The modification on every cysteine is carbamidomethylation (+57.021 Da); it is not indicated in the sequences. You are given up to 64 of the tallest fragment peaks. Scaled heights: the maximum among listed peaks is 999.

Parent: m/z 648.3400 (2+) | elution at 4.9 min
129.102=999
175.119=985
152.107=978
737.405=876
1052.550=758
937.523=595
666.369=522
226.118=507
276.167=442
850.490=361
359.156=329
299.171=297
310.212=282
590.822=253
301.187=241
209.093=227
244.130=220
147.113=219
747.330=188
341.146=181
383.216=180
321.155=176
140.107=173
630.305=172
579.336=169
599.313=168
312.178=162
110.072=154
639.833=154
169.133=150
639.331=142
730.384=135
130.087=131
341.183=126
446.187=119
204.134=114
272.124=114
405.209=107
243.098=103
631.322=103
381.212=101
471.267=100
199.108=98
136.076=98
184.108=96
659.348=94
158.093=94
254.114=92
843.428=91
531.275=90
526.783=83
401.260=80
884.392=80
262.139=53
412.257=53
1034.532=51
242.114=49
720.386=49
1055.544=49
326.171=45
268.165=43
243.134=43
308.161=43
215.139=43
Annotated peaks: 110.072 -> imm. H; 158.093 -> y1-NH3; 175.119 -> y1; 226.118 -> b2-H2O; 244.130 -> b2; 268.165 -> K(+68.03)A internal; 312.178 -> y2; 341.146 -> b3-H2O; 359.156 -> b3; 383.216 -> y3; 446.187 -> b4; 526.783 -> y9²⁺; 579.336 -> y4; 590.822 -> y10²⁺; 630.305 -> b6; 639.331 -> p-H2O²⁺; 639.833 -> p-H2O²⁺ M+1; 666.369 -> y5; 720.386 -> y6-NH3; 737.405 -> y6; 850.490 -> y7; 937.523 -> y8; 1034.532 -> y9-H2O; 1052.550 -> y9
First choice: DKDSLASK(+68.03)AHR
Conf.: 99%
PTMs: crotonylation on K8
Calculated monoisotopic mass: 1294.6630 Da
Matched intensity: 51%
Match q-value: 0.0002
Protein's organism: Escherichia coli
Observed mass: 1294.665 Da

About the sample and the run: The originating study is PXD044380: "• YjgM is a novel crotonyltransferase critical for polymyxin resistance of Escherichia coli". This sample is of Escherichia coli origin. Experimental condition: material: whole-cell protein; genotype: wild type; extract: crotonyl-lysine peptide enrichment. The proteins underwent trypsin digestion. Instrument and fragmentation method: Q Exactive, HCD.